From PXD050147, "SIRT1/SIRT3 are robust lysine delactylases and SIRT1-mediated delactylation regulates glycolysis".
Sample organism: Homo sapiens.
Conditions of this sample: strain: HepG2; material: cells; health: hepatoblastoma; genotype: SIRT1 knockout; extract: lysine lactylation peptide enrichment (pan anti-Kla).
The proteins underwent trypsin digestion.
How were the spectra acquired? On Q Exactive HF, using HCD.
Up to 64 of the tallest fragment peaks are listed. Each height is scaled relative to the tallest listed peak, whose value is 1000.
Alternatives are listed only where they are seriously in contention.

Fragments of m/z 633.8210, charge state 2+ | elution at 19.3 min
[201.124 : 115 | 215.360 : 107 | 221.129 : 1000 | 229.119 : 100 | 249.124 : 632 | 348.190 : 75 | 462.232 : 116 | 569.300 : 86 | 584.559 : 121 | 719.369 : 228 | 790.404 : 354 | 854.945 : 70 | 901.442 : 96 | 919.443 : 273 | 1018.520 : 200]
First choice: TFVEAGK(+72.02)NNSK
Confidence in the match: likely, 70%
Could also be: none
Peaks accounted for: [(462.23, "y4"), (719.37, "y6"), (790.40, "y7"), (1018.52, "y9"), (249.12, "b2"), (348.19, "b3"), (919.44, "b8"), (901.44, "b8-H2O"), (221.13, "a2"), (201.12, "internal VE-CO"), (229.12, "internal VE")]